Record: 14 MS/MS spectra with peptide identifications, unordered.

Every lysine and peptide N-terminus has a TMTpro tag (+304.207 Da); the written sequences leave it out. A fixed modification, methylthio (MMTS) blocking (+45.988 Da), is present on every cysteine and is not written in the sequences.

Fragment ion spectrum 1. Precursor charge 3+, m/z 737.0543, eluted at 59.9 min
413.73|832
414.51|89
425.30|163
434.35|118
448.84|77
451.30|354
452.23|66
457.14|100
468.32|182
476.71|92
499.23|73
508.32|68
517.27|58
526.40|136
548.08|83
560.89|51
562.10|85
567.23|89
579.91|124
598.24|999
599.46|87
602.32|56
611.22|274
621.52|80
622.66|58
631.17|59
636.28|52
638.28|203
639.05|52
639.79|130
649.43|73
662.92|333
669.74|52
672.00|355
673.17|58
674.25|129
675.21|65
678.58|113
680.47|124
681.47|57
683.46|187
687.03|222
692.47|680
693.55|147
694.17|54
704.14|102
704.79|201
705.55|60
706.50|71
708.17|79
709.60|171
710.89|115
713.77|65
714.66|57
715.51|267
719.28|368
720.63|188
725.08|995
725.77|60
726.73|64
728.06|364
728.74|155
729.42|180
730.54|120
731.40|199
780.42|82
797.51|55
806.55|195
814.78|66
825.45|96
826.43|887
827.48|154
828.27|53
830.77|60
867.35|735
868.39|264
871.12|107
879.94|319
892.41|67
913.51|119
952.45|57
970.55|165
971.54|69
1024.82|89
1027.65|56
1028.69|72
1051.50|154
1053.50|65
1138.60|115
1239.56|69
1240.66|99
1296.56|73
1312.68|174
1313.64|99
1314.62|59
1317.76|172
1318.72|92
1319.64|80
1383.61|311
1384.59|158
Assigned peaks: 451.30: y1; 598.24: y2; 729.42: y3; 826.43: y4; 413.73: y4++; 913.51: y5; 970.55: y6; 579.91: y8++; 672.00: y10++; 715.51: y11++; 780.42: b4; 867.35: b5; 1051.50: b7; 526.40: b7++; 1138.60: b8; 1239.56: b9; 1296.56: b10; 1383.61: b11; 692.47: b11++; 806.55: b13++; 879.94: b14++; 952.45: y6-H2O; 1053.50: y7-H2O; 662.92: y10-H2O++; 517.27: b7-H2O++; 560.89: b8-H2O++; 611.22: b9-H2O++; 639.79: b10-H2O++; 683.46: b11-H2O++; 452.23: y1 iso1; 827.48: y4 iso1; 868.39: b5 iso1; 971.54: y6 iso1; 1384.59: b11 iso1
First choice: VQM[Oxidation]TSPSSTGSPMFK
Reliability: very strong

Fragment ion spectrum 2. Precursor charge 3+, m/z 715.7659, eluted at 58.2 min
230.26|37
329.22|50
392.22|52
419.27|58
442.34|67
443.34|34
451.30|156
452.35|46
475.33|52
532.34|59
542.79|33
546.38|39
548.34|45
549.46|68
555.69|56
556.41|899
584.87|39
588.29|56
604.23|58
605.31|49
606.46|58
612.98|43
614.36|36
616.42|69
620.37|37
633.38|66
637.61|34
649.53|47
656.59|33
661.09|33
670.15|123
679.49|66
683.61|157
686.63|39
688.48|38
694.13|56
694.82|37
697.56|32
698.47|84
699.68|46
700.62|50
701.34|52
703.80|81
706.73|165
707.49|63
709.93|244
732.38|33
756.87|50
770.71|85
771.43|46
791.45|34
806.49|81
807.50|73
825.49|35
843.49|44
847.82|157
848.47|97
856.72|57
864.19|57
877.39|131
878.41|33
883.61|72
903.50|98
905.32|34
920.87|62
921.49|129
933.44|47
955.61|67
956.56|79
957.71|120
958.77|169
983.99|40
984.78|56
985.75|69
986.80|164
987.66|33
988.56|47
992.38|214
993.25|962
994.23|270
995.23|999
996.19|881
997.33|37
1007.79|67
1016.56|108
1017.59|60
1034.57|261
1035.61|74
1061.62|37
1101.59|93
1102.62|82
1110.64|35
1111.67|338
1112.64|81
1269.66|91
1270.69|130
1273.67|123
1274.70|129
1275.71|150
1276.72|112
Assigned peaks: 451.30: y1; 883.61: y2; 1111.67: y4; 556.41: y4++; 612.98: y5++; 656.59: y6++; 864.19: y10++; 419.27: b1; 532.34: b2; 633.38: b3; 921.49: b6; 1034.57: b7; 847.82: b10++; 903.50: b6-H2O; 1016.56: b7-H2O; 709.93: precursor-H2O+++; 452.35: y1 iso1; 1035.61: b7 iso1; 1112.64: y4 iso1
First choice: NLTNSSIPMKK
Reliability: very strong

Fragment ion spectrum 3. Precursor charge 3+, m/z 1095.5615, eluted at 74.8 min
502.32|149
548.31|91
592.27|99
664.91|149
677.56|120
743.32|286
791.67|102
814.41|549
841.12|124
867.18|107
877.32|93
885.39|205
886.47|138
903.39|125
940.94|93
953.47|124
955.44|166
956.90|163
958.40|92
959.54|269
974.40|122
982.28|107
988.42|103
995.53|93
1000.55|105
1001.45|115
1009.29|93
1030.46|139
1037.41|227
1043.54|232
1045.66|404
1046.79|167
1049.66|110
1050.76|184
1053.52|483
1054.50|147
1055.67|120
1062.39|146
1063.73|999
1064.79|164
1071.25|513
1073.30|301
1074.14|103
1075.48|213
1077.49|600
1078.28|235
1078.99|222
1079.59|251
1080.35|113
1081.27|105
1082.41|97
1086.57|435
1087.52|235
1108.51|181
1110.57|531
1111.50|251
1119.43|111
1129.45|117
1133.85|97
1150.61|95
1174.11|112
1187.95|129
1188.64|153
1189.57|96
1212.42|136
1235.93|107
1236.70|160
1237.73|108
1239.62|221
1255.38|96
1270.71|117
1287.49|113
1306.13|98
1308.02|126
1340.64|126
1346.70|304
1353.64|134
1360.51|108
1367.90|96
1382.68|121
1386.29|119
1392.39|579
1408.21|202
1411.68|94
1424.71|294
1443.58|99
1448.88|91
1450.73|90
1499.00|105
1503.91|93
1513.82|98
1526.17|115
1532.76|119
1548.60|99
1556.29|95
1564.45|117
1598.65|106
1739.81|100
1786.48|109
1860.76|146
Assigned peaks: 502.32: y4; 743.32: y6; 814.41: y7; 885.39: y8; 1053.52: y10; 1110.57: y11; 1239.62: y12; 1424.71: y14; 1306.13: y26++; 1382.68: y28++; 958.40: b7; 1188.64: b9; 1346.70: b11; 1532.76: b13; 1860.76: b16; 959.54: b17++; 1392.39: b26++; 1078.99: b19-H2O++; 886.47: y8 iso1; 1054.50: y10 iso1; 1111.50: y11 iso1; 1189.57: b9 iso1
First choice: ESPGALVETSAGEEAQGQEGPAAAQLDVLR
Reliability: very strong

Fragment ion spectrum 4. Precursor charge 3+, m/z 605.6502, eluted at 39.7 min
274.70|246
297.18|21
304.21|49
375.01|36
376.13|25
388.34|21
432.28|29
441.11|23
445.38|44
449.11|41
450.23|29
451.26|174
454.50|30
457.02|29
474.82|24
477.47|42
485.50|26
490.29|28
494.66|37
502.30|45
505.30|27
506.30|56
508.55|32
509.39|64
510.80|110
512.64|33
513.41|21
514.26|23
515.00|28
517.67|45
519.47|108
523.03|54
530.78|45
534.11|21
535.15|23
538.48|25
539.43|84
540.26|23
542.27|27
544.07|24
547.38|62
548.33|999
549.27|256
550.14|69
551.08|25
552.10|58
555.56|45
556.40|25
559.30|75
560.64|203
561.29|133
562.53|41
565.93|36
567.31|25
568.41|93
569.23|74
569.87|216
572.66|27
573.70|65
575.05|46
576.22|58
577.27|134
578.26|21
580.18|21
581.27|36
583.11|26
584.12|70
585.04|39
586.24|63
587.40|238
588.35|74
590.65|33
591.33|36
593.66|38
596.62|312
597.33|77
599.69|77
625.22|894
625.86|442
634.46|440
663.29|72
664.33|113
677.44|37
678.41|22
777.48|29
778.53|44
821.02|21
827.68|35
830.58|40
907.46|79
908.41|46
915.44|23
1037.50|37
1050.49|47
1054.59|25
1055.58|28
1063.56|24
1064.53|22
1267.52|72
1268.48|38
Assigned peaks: 451.26: y1; 548.33: y2; 274.70: y2++; 677.44: y3; 907.46: y5; 1054.59: y6; 576.22: y7++; 664.33: b3; 519.47: b6++; 569.87: b7++; 1267.52: b8; 634.46: b8++; 560.64: b7-H2O++; 625.22: b8-H2O++; 549.27: y2 iso1; 1268.48: b8 iso1
First choice: TEEPM[Oxidation]ETEPK
Reliability: very strong

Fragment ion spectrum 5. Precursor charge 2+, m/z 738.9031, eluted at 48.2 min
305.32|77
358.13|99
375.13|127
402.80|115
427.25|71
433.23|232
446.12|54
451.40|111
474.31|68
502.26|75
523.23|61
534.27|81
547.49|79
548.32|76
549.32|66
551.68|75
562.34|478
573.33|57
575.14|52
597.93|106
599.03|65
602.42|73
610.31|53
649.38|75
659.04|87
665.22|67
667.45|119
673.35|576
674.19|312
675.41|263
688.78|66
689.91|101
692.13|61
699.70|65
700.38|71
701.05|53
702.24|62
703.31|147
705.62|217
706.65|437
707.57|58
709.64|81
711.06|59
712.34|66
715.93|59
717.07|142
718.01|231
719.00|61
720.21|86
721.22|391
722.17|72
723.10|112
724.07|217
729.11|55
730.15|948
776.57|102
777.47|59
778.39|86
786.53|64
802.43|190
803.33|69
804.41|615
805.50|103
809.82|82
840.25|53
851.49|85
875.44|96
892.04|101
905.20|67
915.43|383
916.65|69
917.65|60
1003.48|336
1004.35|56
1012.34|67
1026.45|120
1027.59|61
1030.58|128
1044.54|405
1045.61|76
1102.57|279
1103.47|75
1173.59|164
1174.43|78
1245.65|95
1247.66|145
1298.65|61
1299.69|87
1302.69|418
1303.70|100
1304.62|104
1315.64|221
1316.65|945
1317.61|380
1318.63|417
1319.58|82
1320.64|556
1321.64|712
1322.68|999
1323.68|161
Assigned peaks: 375.13: y3; 474.31: y4; 602.42: y5; 673.35: y6; 802.43: y7; 915.43: y8; 1044.54: y9; 433.23: b1; 562.34: b2; 675.41: b3; 804.41: b4; 875.44: b5; 1003.48: b6; 1102.57: b7; 1173.59: b8; 1302.69: b9; 358.13: y3-NH3; 786.53: b4-H2O; 534.27: a2; 730.15: precursor-H2O++; 674.19: y6 iso1; 803.33: y7 iso1; 805.50: b4 iso1; 1004.35: b6 iso1; 1045.61: y9 iso1; 1103.47: b7 iso1; 1174.43: b8 iso1; 1303.70: b9 iso1
First choice: QELEAQVAER
Reliability: very strong

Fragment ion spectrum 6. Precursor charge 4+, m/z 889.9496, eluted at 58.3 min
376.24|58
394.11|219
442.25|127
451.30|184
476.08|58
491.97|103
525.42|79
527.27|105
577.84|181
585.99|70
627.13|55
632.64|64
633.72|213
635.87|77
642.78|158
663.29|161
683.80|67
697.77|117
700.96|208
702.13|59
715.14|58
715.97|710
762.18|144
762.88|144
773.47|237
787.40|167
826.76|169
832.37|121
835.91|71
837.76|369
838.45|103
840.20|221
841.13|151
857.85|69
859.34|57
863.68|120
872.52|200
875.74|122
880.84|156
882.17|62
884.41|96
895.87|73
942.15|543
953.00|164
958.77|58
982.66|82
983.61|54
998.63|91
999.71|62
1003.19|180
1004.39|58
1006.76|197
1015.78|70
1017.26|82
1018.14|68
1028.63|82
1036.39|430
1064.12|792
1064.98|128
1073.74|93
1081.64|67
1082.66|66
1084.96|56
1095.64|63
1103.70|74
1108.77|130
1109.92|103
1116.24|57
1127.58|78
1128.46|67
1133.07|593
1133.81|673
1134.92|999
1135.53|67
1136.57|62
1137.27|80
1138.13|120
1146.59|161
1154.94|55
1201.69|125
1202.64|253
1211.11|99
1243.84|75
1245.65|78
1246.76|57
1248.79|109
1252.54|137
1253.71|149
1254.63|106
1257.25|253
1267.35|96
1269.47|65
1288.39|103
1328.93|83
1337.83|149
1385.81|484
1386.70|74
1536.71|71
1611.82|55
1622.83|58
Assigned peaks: 451.30: y1; 982.66: y3; 491.97: y3++; 1154.94: y5; 577.84: y5++; 773.47: y8++; 953.00: y11++; 635.87: y11+++; 1146.59: y14++; 1211.11: y15++; 1385.81: y18++; 787.40: b4; 525.42: b6++; 697.77: b9++; 826.76: b11++; 884.41: b12++; 942.15: b13++; 1006.76: b14++; 1064.12: b15++; 1252.54: b18++; 1288.39: b19++; 1337.83: b20++; 1036.39: b21+++; 1245.65: y16-H2O++; 715.97: y7++ or y13-H2O+++; 983.61: y3 iso1
First choice: NRPDYVSEEEEDDEDFETAVKK
Reliability: very strong

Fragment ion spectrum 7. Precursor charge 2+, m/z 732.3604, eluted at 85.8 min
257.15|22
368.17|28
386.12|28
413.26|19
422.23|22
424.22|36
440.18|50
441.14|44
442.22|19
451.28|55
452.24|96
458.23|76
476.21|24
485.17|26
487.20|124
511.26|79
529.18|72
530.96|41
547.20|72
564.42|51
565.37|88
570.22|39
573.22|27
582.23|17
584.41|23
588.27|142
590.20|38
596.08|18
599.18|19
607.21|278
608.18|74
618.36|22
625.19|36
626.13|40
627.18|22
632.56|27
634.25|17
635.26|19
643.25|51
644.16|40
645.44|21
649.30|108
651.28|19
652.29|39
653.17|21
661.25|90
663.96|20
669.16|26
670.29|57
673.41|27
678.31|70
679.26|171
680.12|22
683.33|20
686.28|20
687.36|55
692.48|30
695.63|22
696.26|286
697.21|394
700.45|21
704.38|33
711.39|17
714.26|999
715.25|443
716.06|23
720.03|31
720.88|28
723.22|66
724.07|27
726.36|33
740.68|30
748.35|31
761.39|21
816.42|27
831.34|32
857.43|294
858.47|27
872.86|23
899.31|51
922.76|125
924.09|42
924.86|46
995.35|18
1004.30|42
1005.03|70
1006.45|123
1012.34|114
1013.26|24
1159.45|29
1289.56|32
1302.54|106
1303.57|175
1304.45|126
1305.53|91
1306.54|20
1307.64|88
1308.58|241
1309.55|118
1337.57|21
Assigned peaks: 458.23: y3; 607.21: y4; 899.31: y6; 1012.34: y7; 452.24: b1; 565.37: b2; 857.43: b4; 1006.45: b5; 1289.56: b7; 440.18: y3-H2O; 590.20: y4-NH3; 995.35: y7-NH3; 424.22: a1; 700.45: a3; 608.18: y4 iso1; 858.47: b4 iso1; 1013.26: y7 iso1
First choice: FLYECPWR
Reliability: very strong

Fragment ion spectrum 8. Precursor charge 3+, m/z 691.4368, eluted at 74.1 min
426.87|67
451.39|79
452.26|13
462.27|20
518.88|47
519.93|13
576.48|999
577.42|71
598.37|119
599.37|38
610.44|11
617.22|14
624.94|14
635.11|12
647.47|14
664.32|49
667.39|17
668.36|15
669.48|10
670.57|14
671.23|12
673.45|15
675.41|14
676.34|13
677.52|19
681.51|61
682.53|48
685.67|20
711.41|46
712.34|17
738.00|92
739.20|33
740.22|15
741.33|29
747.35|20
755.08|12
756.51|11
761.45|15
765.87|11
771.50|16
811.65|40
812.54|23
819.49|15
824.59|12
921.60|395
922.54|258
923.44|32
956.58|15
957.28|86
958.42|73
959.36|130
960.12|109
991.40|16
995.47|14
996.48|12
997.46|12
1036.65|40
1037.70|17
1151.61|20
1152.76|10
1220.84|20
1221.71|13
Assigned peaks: 451.39: y1; 598.37: y2; 711.41: y3; 921.60: y5; 1220.84: y8; 426.87: b2++; 462.27: b3++; 1151.61: b5; 576.48: b5++; 681.51: b7++; 738.00: b8++; 811.65: b9++; 452.26: y1 iso1; 599.37: y2 iso1; 712.34: y3 iso1; 922.54: y5 iso1; 1152.76: b5 iso1; 1221.71: y8 iso1
First choice: KDAIDPLLFK
Reliability: very strong

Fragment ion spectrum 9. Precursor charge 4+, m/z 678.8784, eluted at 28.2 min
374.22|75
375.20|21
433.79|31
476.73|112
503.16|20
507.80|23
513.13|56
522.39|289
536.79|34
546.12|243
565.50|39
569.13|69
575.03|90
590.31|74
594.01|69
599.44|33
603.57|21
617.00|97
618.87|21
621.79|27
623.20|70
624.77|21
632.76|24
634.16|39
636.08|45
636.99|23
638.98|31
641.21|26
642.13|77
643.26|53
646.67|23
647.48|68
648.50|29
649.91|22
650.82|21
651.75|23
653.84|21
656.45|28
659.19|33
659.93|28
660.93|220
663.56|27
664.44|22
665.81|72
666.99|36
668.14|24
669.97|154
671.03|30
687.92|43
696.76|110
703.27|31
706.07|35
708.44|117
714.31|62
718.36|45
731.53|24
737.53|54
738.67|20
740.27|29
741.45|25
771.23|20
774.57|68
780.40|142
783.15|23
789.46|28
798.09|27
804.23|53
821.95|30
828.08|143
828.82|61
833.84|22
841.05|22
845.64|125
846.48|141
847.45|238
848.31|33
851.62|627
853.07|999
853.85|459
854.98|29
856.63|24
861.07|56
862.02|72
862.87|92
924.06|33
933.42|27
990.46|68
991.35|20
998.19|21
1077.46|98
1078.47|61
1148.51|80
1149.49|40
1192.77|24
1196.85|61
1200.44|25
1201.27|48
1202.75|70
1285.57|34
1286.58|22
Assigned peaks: 374.22: y4; 590.31: y6; 718.36: y7; 789.46: y8; 846.48: y9; 933.42: y10; 990.46: y11; 1077.46: y12; 1148.51: y13; 575.03: y13++; 1285.57: y14; 737.53: b1; 780.40: b14+++; 828.08: b16+++; 853.07: b7-H2O++; 375.20: y4 iso1; 738.67: b1 iso1; 991.35: y11 iso1; 1078.47: y12 iso1; 1149.49: y13 iso1; 1286.58: y14 iso1
First choice: KEKEHASGSGAQSEAAGR
Reliability: very strong

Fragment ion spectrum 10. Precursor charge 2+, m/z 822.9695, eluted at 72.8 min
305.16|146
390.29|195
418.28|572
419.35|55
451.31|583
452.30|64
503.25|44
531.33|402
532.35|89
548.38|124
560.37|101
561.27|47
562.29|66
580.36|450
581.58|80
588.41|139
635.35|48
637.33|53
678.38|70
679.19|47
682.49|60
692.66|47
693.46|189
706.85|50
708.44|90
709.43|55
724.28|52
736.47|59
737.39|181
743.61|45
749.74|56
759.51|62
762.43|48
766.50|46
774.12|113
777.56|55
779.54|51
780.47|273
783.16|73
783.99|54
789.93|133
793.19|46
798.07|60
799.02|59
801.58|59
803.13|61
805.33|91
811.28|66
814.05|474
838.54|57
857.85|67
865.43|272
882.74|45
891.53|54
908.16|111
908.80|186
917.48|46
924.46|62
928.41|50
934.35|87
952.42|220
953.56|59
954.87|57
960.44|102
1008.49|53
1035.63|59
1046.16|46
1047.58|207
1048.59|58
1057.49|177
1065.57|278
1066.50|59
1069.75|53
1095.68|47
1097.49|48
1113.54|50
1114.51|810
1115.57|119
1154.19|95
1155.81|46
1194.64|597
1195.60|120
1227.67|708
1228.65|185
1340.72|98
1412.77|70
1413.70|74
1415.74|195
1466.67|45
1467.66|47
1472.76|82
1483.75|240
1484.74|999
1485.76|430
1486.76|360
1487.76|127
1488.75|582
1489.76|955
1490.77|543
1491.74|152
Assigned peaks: 451.31: y1; 580.36: y2; 693.46: y3; 780.47: y4; 1057.49: y6; 1114.51: y7; 1227.67: y8; 418.28: b1; 531.33: b2; 588.41: b3; 737.39: b4; 865.43: b5; 952.42: b6; 1065.57: b7; 1194.64: b8; 562.29: y2-H2O; 762.43: y4-H2O; 891.53: y5-NH3; 1097.49: y7-NH3; 1047.58: b7-H2O; 390.29: a1; 560.37: a3; 924.46: a6; 814.05: precursor-H2O++; 419.35: b1 iso1; 452.30: y1 iso1; 532.35: b2 iso1; 953.56: b6 iso1; 1066.50: b7 iso1; 1115.57: y7 iso1; 1195.60: b8 iso1; 1228.65: y8 iso1
First choice: LLGCQSIEK
Reliability: very strong

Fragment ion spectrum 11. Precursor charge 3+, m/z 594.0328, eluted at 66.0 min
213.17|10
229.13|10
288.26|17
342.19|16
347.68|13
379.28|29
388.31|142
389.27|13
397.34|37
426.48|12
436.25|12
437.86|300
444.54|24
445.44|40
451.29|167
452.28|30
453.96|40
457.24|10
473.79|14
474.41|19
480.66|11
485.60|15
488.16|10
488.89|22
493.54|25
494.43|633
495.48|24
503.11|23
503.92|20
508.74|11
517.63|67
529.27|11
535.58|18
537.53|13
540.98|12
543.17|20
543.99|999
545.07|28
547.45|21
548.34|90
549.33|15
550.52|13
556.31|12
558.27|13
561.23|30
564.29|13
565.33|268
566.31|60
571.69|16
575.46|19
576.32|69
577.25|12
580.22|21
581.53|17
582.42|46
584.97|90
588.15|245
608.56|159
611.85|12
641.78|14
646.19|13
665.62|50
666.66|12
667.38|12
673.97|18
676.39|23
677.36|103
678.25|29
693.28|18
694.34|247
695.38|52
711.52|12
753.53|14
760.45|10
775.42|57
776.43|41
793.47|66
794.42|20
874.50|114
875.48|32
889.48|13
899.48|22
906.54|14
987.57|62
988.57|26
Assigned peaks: 451.29: y1; 565.33: y2; 694.34: y3; 793.47: y4; 397.34: y4++; 453.96: y5++; 388.31: b5++; 874.50: b6; 437.86: b6++; 987.57: b7; 494.43: b7++; 543.99: b8++; 608.56: b9++; 548.34: y2-NH3; 676.39: y3-H2O; 677.36: y3-NH3; 379.28: b5-H2O++; 588.15: precursor-H2O+++; 452.28: y1 iso1; 549.33: y2-NH3 iso1; 566.31: y2 iso1; 678.25: y3-NH3 iso1; 695.38: y3 iso1; 794.42: y4 iso1; 875.48: b6 iso1
First choice: GNVSLVLVENK
Reliability: very strong

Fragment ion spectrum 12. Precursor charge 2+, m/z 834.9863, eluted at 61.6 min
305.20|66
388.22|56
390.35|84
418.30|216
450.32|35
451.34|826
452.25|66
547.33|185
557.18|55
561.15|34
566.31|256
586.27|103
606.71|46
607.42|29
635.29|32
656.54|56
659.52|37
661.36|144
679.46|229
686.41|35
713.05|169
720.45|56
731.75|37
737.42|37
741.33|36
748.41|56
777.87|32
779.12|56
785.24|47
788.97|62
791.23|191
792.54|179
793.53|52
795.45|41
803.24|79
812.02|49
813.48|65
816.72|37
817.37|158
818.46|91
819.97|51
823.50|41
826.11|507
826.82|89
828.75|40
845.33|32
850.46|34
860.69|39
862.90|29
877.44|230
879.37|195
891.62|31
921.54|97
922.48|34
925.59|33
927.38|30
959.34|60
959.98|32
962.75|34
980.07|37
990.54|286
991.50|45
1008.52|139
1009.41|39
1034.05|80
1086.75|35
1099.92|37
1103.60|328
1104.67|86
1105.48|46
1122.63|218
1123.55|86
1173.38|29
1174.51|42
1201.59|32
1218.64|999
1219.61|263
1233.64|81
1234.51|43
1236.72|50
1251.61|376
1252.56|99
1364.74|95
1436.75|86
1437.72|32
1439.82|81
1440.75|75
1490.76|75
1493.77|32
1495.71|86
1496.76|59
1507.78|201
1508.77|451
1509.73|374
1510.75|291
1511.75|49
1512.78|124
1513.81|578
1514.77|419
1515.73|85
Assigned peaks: 451.34: y1; 566.31: y2; 679.46: y3; 792.54: y4; 921.54: y5; 1008.52: y6; 1122.63: y7; 1251.61: y8; 418.30: b1; 547.33: b2; 661.36: b3; 748.41: b4; 877.44: b5; 990.54: b6; 1103.60: b7; 1218.64: b8; 1233.64: y8-H2O; 1201.59: b8-NH3; 390.35: a1; 720.45: a4; 826.11: precursor-H2O++; 452.25: y1 iso1; 793.53: y4 iso1; 922.48: y5 iso1; 1009.41: y6 iso1; 1104.67: b7 iso1; 1123.55: y7 iso1; 1219.61: b8 iso1; 1234.51: y8-H2O iso1; 1252.56: y8 iso1
First choice: IENSELLDK
Reliability: very strong

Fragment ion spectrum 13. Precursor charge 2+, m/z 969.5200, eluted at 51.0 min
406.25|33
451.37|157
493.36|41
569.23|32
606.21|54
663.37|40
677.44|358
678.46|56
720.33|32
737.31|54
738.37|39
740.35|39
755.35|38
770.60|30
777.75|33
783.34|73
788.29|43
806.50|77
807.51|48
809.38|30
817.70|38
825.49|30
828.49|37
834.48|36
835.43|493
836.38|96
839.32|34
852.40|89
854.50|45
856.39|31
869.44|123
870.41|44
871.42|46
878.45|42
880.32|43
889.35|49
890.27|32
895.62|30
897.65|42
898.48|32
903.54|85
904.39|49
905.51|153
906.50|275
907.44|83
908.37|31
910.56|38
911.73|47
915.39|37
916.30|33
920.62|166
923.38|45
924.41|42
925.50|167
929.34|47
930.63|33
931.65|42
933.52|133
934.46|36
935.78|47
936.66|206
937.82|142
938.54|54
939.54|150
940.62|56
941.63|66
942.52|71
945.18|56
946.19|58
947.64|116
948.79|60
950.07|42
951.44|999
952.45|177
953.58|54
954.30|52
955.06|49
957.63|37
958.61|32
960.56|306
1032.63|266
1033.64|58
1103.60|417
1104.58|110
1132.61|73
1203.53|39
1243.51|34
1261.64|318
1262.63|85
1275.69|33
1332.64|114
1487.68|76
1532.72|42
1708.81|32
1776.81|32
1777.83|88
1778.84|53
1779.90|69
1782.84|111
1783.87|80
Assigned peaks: 451.37: y1; 677.44: y3; 806.50: y4; 1032.63: y6; 1103.60: y7; 1275.69: y9; 1332.64: y10; 1532.72: y12; 406.25: b1; 493.36: b2; 663.37: b4; 835.43: b6; 906.50: b7; 1132.61: b9; 1261.64: b10; 1487.68: b12; 960.56: precursor-H2O++; 678.46: y3 iso1; 836.38: b6 iso1; 907.44: b7 iso1; 1033.64: y6 iso1; 1104.58: y7 iso1; 1262.63: b10 iso1
First choice: TSLGGDAPEEPEK
Reliability: very strong

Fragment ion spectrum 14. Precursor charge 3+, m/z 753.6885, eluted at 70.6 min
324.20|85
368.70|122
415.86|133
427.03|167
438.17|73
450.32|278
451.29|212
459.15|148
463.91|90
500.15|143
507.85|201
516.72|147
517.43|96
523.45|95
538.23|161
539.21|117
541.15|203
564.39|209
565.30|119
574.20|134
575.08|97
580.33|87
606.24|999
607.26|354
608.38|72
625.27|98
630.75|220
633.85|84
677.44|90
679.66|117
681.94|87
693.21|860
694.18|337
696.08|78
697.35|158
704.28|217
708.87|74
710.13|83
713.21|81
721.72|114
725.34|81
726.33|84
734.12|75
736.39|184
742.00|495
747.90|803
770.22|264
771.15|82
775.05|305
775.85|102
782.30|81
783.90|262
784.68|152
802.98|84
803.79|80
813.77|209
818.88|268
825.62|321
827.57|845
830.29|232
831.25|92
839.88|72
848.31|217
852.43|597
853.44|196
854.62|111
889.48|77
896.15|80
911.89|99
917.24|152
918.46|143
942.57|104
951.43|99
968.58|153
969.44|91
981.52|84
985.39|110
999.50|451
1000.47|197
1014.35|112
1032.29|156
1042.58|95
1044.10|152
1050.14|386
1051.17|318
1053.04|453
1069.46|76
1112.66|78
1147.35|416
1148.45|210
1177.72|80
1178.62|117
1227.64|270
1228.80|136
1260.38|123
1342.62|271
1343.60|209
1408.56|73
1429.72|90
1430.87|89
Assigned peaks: 324.20: y2; 438.17: y3; 606.24: y5; 693.21: y6; 830.29: y7; 917.24: y8; 459.15: y8++; 1032.29: y9; 516.72: y9++; 1147.35: y10; 574.20: y10++; 1260.38: y11; 630.75: y11++; 704.28: y12++; 942.57: y16++; 852.43: b5; 999.50: b6; 1112.66: b7; 1227.64: b8; 1342.62: b9; 1429.72: b10; 783.90: b11++; 827.57: b12++; 911.89: b14++; 968.58: b15++; 981.52: b6-H2O; 775.05: b11-H2O++; 725.34: a4; 747.90: precursor-H2O+++; 607.26: y5 iso1; 694.18: y6 iso1; 831.25: y7 iso1; 853.44: b5 iso1; 1000.47: b6 iso1; 1148.45: y10 iso1; 1228.80: b8 iso1; 1343.60: b9 iso1; 1430.87: b10 iso1
First choice: AFTEVFLDDSHSPANCR
Reliability: very strong

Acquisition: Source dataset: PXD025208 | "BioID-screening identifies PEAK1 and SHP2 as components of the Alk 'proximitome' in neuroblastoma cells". The specimen is from Homo sapiens. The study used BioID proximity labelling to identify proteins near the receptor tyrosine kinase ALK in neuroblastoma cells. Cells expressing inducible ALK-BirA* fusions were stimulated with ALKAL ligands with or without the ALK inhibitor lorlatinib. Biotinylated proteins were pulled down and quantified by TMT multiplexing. Experimental condition: strain: neuroblastoma cell line expressing inducible ALK-BirA*; material: cells; extract: streptavidin pull-down of biotinylated proteins. Digested with trypsin. MS/MS on Orbitrap Fusion Lumos, fragmentation by CID. Fragment masses are of low resolution, good to about 0.5 m/z.